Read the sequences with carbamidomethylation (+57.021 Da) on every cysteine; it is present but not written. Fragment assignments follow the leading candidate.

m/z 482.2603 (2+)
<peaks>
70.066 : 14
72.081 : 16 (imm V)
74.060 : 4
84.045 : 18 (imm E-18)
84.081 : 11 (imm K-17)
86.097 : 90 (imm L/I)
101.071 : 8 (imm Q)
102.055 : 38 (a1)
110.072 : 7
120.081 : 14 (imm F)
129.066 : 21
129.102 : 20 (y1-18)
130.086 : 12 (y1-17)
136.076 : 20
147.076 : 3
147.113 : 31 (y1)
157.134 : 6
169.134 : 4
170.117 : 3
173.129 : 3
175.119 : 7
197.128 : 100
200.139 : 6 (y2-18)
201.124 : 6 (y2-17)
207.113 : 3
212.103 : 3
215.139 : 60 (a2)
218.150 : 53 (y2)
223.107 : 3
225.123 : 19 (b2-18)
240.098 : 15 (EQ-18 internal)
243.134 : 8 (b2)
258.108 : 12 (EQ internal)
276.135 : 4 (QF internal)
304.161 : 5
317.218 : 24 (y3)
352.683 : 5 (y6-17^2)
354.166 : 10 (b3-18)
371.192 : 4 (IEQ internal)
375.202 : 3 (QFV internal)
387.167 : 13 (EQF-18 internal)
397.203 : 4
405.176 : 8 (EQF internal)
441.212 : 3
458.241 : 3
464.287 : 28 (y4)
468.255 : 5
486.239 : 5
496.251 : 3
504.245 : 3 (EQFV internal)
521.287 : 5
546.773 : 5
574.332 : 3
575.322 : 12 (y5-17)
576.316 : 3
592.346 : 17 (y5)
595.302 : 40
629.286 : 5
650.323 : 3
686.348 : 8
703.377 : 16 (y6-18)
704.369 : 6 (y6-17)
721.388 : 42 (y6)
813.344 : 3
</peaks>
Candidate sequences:
* EIEQFVAK (prob. 0.99)
Modified residues: none | Explained intensity: 68% | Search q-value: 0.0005 | Precursor neutral mass: 962.506 Da

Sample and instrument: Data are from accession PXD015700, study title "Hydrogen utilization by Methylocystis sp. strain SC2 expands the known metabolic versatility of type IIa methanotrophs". This one is from Methylocystis hydrogenophila. The digestion used trypsin. Analysis was carried out on Q Exactive.